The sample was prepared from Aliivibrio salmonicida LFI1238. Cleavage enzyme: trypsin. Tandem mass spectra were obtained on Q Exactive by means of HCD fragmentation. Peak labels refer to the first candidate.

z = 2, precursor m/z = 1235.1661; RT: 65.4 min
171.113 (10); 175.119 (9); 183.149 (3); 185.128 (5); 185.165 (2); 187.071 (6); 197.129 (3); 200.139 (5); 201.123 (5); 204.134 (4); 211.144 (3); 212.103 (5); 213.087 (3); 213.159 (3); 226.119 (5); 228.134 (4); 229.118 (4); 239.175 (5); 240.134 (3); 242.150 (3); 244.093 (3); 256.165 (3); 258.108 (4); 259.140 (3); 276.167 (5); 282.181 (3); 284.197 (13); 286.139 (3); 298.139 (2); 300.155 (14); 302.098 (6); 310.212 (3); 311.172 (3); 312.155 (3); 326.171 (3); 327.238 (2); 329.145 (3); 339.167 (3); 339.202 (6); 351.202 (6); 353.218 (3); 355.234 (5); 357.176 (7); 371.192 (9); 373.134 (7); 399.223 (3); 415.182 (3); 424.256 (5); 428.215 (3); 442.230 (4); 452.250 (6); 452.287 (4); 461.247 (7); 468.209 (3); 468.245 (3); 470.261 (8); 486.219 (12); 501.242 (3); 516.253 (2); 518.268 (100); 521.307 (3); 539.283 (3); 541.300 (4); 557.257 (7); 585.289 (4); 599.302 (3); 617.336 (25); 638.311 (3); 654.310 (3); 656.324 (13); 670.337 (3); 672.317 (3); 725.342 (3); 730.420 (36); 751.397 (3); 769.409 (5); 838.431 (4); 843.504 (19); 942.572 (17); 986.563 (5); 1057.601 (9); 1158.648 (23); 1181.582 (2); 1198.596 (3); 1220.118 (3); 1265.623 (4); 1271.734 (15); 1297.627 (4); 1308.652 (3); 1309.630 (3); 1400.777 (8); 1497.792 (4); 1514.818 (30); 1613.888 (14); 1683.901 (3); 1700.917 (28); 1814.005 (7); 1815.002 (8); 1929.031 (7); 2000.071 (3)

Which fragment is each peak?
y(1) +R: 175.119
y(2) +T: 276.167
y(4) +GQ: 461.247
y(5) +G: 518.268
y(6) +V: 617.336
y(7) +L: 730.420
y(8) +I: 843.504
y(9) +V: 942.572
y(10) +D: 1057.601
y(11) +T: 1158.648
y(12) +I: 1271.734
y(13) +E: 1400.777
y(14) +N: 1514.818
y(15) +V: 1613.888
y(16) +S: 1700.917
y(17) +L: 1814.005
y(18) +D: 1929.031
y(19) +A: 2000.071
b(2) +VA: 171.113
b(3) +L: 284.197
b(4) +A: 355.234
b(5) +D: 470.261
b(6) +A: 541.300
b(7) +D: 656.324
b(8) +L: 769.409
b(12): 1198.596
y(2)-NH3: 259.140
y(5)-NH3: 501.242
y(14)-NH3: 1497.792
y(16)-NH3: 1683.901
b(5)-H2O: 452.250
b(7)-H2O: 638.311
b(8)-H2O: 751.397
b(9)-H2O: 838.431
a(4): 327.238
int(AL): 185.128
int(VI-CO): 185.165
int(AD): 187.071
int(LS): 201.123
int(VI): 213.159
int(DL): 229.118
int(NE): 244.093
int(ALA): 256.165
int(ADA): 258.108
int(LAD): 300.155
int(DAD): 302.098
int(NEI-H2O): 339.167
int(NEI): 357.176
int(ALAD): 371.192
int(ADAD): 373.134
int(DADL): 415.182
y(17) isotope: 1815.002

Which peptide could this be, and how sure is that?
VALADADLSVNEITDVILVGGQTR (prob. 0.99)

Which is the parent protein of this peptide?
Chaperone protein DnaK (dnaK, B6EKA1), residues 321 to 344.